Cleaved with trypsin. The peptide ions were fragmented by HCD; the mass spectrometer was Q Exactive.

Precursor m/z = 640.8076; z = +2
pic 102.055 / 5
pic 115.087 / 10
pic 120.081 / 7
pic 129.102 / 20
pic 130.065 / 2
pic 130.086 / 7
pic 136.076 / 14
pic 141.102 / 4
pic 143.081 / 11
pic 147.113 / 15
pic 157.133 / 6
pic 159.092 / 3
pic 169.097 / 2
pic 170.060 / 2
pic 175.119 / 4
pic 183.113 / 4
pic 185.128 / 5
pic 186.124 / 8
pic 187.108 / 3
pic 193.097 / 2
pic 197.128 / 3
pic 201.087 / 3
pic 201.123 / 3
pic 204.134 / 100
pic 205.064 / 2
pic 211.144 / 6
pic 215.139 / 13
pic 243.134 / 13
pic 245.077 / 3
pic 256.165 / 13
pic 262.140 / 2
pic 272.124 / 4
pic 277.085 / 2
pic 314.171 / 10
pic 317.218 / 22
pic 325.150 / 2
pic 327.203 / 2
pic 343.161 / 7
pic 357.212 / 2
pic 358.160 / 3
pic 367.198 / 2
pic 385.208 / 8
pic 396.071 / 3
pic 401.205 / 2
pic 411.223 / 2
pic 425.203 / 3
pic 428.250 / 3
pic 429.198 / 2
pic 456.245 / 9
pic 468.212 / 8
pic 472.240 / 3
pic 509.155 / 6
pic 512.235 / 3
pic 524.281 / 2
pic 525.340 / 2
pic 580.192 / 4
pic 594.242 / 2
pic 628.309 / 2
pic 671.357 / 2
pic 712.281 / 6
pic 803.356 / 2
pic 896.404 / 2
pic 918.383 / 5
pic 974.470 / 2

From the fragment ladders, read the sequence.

Precursor: m/z 640.8076; charge: 2+; neutral mass: 1279.601 Da.

We read the y series from the C-terminus, starting from water plus a proton (19.018):
y1 147.113: +128.095 = K
y2 204.134: +57.021 = G
y3 317.218: +113.084 = L/I
y4 468.212: +150.994 = C(+47.98)
y6 712.281: +244.069 = a mass that would fit D + E, or M(+15.99) + P
y8 896.404: +184.123 = a mass that would fit A + L/I
Taking the last y ion from MH+ leaves 384.20 = residues left unassigned

Take a proton (1.007) as the start and read the b series from the N-terminus:
b2 143.081: +142.074 = tentatively A + A
b3 256.165: +113.084 = L/I
b4 385.208: +129.043 = E
b5 456.245: +71.037 = A

Between the cleavages of b 456.245 and y 712.281, by the precursor mass: 113.09 = L/I

Sequence with mass gaps: [142.074]LEAL[244.069]C(triox)LGK. L stands for leucine or isoleucine, which have the same mass.

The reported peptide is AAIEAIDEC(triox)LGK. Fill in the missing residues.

The gap of 142.074 is AA, calculated 142.074.
The gap of 244.069 is DE, calculated 244.070.
Its calculated mass is 1279.597 Da, and the precursor gives 1279.601.

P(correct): 90%
Identified fragments:
- 102.055: immonium E
- 115.087: a2+
- 129.102: y1-H2O+
- 130.086: y1-NH3+
- 143.081: b2+
- 147.113: y1+
- 157.133: int(AI-CO)
- 185.128: int(AI)
- 186.124: y2-H2O+
- 187.108: y2-NH3+
- 201.087: int(EA)
- 204.134: y2+
- 215.139: int(IE-CO)
- 243.134: int(IE)
- 245.077: int(DE)
- 256.165: b3+
- 314.171: int(AIE)
- 317.218: y3+
- 357.212: a4+
- 358.160: int(IDE)
- 367.198: b4-H2O+
- 385.208: b4+
- 396.071: int(DEC(triox))
- 428.250: a5+
- 429.198: int(EAID)
- 456.245: b5+
- 468.212: y4+
- 509.155: int(IDEC(triox))
- 712.281: y6+
- 896.404: y8+